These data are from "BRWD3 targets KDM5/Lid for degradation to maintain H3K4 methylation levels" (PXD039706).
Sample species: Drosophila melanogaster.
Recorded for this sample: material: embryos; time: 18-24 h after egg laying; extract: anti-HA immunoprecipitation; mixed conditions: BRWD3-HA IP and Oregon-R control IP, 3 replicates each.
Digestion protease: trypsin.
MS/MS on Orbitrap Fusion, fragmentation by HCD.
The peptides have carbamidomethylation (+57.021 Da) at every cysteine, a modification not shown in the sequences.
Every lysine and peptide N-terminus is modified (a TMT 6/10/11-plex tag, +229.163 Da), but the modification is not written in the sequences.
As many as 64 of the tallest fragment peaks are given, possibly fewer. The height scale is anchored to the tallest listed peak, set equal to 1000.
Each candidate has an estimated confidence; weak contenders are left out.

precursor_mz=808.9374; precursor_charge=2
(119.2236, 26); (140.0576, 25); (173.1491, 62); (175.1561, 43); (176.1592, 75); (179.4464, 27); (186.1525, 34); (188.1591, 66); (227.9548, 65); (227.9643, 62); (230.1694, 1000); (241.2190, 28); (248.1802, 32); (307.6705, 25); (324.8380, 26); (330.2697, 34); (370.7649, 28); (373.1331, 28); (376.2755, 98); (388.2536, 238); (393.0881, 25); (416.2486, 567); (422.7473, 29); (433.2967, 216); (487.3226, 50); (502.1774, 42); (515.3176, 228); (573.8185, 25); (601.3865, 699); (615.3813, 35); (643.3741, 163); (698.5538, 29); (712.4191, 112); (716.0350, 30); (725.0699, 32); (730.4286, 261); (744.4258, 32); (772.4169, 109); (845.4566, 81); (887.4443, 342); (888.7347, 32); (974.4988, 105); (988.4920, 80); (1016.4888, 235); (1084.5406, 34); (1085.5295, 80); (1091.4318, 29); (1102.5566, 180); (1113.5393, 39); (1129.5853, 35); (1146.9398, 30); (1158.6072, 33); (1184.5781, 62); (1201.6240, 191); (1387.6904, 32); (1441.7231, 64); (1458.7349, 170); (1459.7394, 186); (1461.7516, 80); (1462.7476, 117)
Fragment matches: 230.1694 cleaved tag; 373.1331 QED internal; 376.2755 y1; 388.2536 a1; 416.2486 b1; 433.2967 y2; 487.3226 a2; 502.1774 QEDE internal; 515.3176 b2; 601.3865 y4; 615.3813 a3; 643.3741 b3; 712.4191 y5-H2O; 730.4286 y5; 744.4258 a4; 772.4169 b4; 845.4566 y6; 887.4443 b5; 974.4988 y7; 988.4920 a6; 1016.4888 b6; 1084.5406 y8-H2O; 1085.5295 y8-NH3; 1102.5566 y8; 1113.5393 b7; 1184.5781 b8; 1201.6240 y9
Proposed peptide: WVQEDEPAGK
Chance of being right: 99%
Theoretical neutral mass: 1615.8612 Da; Bond coverage: 9 of 9; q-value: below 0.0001; Protein match: Ubiquitin carboxyl-terminal hydrolase (Uch-L5, Q9XZ61); Residues: 58-67; Organism: Drosophila melanogaster; Neutral mass: 1615.860 Da